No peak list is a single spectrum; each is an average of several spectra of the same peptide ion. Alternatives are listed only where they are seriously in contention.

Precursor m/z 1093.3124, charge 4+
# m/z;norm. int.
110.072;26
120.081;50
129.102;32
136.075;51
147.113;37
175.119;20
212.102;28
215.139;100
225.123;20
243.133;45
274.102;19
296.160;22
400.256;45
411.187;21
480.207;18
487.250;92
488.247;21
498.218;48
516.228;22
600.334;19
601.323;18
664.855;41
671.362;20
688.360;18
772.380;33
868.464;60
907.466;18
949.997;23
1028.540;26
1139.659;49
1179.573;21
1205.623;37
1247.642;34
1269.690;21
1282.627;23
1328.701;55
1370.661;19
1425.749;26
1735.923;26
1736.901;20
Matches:
1. EIADSIGAYLFVDMAHVAGLVAAGVYPN[Deamidated]PVPHAHVVTTTTHK (uncertain, 60%)
Identified fragments: 110.072 imm. H; 120.081 imm. F; 129.102 y1-H2O; 136.075 imm. Y; 147.113 y1; 215.139 a2; 225.123 b2-H2O; 243.133 b2; 274.102 int. ADS; 411.187 b4-H2O; 498.218 b5-H2O; 516.228 b5; 664.855 y12++; 688.360 y6; 1028.540 y19++; 1328.701 y12; 1736.901 y16

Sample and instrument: The sample originates from Escherichia coli. Fragmented by HCD.